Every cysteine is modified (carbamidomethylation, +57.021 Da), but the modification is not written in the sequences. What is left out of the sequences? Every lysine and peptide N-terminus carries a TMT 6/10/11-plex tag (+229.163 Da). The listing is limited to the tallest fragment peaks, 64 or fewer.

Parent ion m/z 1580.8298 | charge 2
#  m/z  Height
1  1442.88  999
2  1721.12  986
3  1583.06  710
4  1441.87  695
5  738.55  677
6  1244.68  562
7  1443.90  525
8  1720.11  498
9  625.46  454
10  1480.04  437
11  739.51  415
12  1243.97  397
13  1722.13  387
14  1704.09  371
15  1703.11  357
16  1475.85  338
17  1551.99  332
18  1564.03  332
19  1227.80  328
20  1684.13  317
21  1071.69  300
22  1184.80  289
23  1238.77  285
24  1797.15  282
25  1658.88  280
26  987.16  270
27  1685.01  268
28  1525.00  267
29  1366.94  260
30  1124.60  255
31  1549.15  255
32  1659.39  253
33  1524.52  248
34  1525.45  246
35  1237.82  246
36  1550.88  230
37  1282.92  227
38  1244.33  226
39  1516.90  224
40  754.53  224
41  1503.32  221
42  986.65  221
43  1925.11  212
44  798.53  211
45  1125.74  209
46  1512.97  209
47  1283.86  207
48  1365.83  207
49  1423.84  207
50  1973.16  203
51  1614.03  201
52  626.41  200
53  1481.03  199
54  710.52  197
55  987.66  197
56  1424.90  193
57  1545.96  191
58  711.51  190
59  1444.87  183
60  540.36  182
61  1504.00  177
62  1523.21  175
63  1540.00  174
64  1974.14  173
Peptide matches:
- FTFIPEQSFDQLLQLQEITLHNNR (probable, 90%)
Mods: only the fixed ones | Chemical formula: C141[13C]4H223N36[15N]O42 | Share of listed intensity explained: 25% | Backbone bonds with an ion: 8 of 23 | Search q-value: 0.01 | Taxon: Mus musculus | Order taken from the database: F1-F3, P5-D10, Q11-L13, Q16-I18, T19-L20, H21-R24
What each peak is:
* 540.36 = y4
* 754.53 = y6
* 1124.60 = y9
* 1237.82 = y10
* 1365.83 = y11
* 1720.11 = y14
* 625.46 = b3
* 738.55 = b4
* 1441.87 = b10
* 1423.84 = b10-H2O
* 1551.99 = b11-H2O
* 710.52 = a4
* 626.41 = b3 13C
* 739.51 = b4 13C
* 1125.74 = y9 13C

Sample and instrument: Species of origin: Mus musculus. Protease for the digest: trypsin. These are CID spectra acquired on Orbitrap Fusion Lumos. The fragment scans are low resolution (about ±0.5 m/z).